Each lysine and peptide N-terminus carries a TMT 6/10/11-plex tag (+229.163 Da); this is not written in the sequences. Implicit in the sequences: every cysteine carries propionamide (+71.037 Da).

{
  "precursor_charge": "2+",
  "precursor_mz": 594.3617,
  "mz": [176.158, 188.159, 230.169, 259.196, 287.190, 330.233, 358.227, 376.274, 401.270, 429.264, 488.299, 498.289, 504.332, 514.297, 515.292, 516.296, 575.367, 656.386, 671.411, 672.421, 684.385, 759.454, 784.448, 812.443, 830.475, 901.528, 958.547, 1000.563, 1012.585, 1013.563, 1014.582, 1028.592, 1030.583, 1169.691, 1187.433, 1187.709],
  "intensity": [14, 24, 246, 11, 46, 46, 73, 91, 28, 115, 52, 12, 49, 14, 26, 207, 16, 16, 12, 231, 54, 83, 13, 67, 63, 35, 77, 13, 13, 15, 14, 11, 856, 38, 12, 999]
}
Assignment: GAASPAQK
Posterior probability: 99%
PTMs: only the fixed ones
Chemical formula: C46[13C]8H92N12[15N]2O15
Mass error: +1.1 ppm
Matched intensity: 67%
Bonds covered: 7 of 7
Protein match: Microtubule-associated protein tau (Mapt, P10637)
Organism: Mus musculus
Observed mass: 1186.709 Da
Annotated peaks:
376.274 → y1
504.332 → y2
575.367 → y3
672.421 → y4
759.454 → y5
901.528 → y7
287.190 → b1
358.227 → b2
429.264 → b3
516.296 → b4
684.385 → b6
812.443 → b7
498.289 → b4-H2O
259.196 → a1
330.233 → a2
401.270 → a3
488.299 → a4
656.386 → a6
784.448 → a7
1187.709 → parent
230.169 → tag ion

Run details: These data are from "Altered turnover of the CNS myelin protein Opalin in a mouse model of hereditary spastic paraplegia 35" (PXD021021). The material is from Mus musculus. Sample details: material: brain myelin; mixed conditions: wild type and FA2H knockout at 6, 13 and 17 months. Peptides were produced with trypsin as the protease. Measurements were performed with LTQ Orbitrap Velos as the instrument. Charge deconvolution was applied to those fragments whose charge was readable.